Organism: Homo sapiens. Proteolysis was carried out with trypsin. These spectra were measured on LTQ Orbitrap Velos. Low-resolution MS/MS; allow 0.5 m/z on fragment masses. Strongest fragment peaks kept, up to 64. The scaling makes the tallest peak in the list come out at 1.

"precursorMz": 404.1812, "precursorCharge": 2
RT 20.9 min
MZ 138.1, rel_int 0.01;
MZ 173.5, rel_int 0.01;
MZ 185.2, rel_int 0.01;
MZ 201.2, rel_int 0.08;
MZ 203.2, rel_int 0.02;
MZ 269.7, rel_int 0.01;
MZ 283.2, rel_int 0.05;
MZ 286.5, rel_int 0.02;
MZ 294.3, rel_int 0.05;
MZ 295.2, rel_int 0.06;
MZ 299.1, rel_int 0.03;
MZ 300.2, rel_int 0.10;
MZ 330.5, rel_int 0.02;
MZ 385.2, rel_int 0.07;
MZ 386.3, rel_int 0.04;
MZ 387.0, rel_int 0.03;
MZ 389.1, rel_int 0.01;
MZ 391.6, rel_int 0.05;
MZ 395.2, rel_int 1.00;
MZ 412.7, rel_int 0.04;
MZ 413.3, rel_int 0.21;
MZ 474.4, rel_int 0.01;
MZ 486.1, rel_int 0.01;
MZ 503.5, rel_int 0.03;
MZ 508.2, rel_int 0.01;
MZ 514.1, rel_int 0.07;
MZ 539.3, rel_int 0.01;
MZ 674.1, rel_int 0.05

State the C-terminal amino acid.
Aspartate (D).

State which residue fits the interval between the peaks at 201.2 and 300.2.
A residue mass of 99.1, that of valine (V), matches the observed gap of 99.0.

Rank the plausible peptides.
AEVITC[Carbamidomethyl]D
Chance of being right: 98%

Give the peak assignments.
294.3: y2, 201.2: b2, 300.2: b3, 413.3: b4, 385.2: a4